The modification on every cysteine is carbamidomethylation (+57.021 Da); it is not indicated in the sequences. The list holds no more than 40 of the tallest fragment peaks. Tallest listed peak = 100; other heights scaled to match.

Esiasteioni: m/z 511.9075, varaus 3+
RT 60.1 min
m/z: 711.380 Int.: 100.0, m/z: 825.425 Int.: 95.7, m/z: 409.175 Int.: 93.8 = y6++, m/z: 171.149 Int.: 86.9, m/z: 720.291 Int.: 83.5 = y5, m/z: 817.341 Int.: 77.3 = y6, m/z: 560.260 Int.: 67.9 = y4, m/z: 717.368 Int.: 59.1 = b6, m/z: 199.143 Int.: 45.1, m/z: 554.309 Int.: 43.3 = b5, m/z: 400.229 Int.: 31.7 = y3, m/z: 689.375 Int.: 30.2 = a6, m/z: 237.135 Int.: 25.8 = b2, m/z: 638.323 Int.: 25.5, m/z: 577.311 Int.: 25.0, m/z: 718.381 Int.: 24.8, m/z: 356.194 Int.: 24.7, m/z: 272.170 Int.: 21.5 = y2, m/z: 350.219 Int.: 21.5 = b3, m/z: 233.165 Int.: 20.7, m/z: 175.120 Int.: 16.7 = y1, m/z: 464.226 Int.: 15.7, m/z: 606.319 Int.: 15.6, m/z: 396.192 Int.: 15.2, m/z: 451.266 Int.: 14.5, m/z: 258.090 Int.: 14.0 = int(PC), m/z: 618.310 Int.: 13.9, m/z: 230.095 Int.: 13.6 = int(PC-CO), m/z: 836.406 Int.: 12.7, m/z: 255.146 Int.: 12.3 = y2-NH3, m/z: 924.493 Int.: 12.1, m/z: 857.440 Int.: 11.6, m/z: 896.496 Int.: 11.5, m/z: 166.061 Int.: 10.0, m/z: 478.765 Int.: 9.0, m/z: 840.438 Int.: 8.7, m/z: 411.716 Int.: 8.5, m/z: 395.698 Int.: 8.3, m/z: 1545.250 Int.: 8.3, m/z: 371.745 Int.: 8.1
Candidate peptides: {"VHLFGYPCCQPR": 0.99}
Modifications: only the fixed ones | Theoretical neutral mass: 1532.7017 Da | Precursor mass error: -0.7 ppm | Share of listed intensity explained: 49% | Bonds covered: 9 of 11 | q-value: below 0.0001 | Order not shown by the fragments: V1-H2, F4-G5

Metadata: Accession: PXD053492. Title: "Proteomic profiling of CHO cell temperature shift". The sample was sourced from Cricetulus griseus. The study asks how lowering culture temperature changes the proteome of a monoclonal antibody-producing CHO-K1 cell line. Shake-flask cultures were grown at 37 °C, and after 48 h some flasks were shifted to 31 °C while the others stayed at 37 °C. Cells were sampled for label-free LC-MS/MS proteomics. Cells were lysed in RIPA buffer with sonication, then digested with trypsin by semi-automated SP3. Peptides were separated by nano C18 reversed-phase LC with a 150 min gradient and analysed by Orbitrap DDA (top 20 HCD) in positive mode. Sample conditions: strain: CHO-K1 (monoclonal antibody producing); material: cells; medium: SFM-II; treatment: 37 °C (no shift). Proteins were cut into peptides with trypsin. The peptide ions were fragmented by HCD; the mass spectrometer was Orbitrap Eclipse.